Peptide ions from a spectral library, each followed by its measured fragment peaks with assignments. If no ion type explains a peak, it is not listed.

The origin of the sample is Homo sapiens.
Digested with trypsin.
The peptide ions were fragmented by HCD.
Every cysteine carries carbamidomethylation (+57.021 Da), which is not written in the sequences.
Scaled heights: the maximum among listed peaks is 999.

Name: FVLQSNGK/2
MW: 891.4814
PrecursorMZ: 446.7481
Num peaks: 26
120.081 851 imm. F
129.103 45 y(1)-H2O
130.087 12 y(1)-NH3
147.113 23 y(1)
186.124 21 y(2)-H2O
204.135 67 y(2)
219.150 999 a(2)
242.150 98 int LQ
247.144 242 b(2)
259.105 12 int SNG
301.151 42 y(3)-NH3
318.178 84 y(3)
323.680 11 y(6)^2
329.182 14 int LQS
387.160 11 int QSNG
387.203 39 y(4)-H2O
388.183 93 y(4)-NH3
405.210 379 y(4)
443.224 13 int LQSN
515.258 83 y(5)-H2O
516.243 215 y(5)-NH3
533.269 117 y(5)
628.341 57 y(6)-H2O
629.329 78 y(6)-NH3
646.353 799 y(6)
745.423 80 y(7)
Chance of being right: 99%

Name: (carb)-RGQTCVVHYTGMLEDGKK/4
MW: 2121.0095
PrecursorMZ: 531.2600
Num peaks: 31
147.113 210 y(1)
186.124 290 int GK
215.140 88 int LE-CO
234.619 61 b(4)-H2O^2
237.137 64 int VH
243.133 129 int LE
275.208 64 y(2)
279.648 135 y(5)-H2O^2
322.138 107 int YTG
332.229 317 y(3)
385.196 63 b(3)
447.257 379 y(4)
459.197 93 int HYTG
486.241 95 b(4)
491.238 603 b(8)^2
558.288 247 y(5)-H2O
572.770 219 b(9)^2
576.299 442 y(5)
614.286 137 b(10)-H2O^2
623.294 126 b(10)^2
623.794 126 b(10)^2+i
642.799 499 b(11)-H2O^2
646.273 99 b(5)
651.805 999 b(11)^2
689.386 257 y(6)
717.330 154 b(12)^2
745.342 191 b(6)
816.415 151 a(7)
827.385 91 b(7)-NH3
844.411 444 b(7)
981.472 131 b(8)
Chance of being right: 99%